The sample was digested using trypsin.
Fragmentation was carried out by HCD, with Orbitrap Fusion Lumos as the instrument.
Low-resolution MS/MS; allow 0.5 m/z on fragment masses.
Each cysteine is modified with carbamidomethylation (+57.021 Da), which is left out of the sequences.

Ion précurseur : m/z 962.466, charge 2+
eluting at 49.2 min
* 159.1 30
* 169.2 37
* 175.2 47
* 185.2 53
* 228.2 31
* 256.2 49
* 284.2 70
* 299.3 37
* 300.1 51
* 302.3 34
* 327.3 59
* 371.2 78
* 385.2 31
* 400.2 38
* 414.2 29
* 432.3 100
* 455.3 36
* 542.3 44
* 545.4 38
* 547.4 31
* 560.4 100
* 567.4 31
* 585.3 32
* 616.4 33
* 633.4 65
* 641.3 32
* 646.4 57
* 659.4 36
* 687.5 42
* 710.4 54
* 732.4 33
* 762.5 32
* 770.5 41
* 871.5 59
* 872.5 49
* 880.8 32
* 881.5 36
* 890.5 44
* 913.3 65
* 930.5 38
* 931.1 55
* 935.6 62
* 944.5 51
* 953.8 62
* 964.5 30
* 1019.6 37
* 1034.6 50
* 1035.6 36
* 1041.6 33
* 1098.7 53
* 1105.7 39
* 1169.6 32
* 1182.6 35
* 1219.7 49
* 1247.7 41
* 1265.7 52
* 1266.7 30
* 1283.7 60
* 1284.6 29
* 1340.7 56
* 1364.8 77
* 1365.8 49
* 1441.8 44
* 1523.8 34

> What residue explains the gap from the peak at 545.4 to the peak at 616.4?
Subtraction gives 71.0, which matches the residue mass of alanine (A) (71.0).

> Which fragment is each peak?
284.2 [b(3)], 913.3 [y(17)++], 935.6 [y(9)], 953.8 [prec-H2O++], 1283.7 [y(12)], 1098.7 [y(10)], 256.2 [a(3)], 175.2 [y(1)], 687.5 [y(7)], 545.4 [y(5)], 169.2 [a(2)], 616.4 [y(6)], 641.3 [b(6)], 585.3 [y(11)++], 1169.6 [y(11)], 1284.6 [y(12) M+1]

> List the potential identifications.
VPSNNENAYTM[+15.9949]AASAVLR (0.99)

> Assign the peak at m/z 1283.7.
At m/z 1283.7 the ion is y(12), which denotes the last 12 residues (NAYTMAASAVLR), charge 1+.

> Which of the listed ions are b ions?
b3 and b6.

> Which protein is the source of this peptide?
Hydroxymethylglutaryl-CoA synthase (Tb08.11J15.640, Q57YL2), residues 49 to 66.

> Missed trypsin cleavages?
It has none.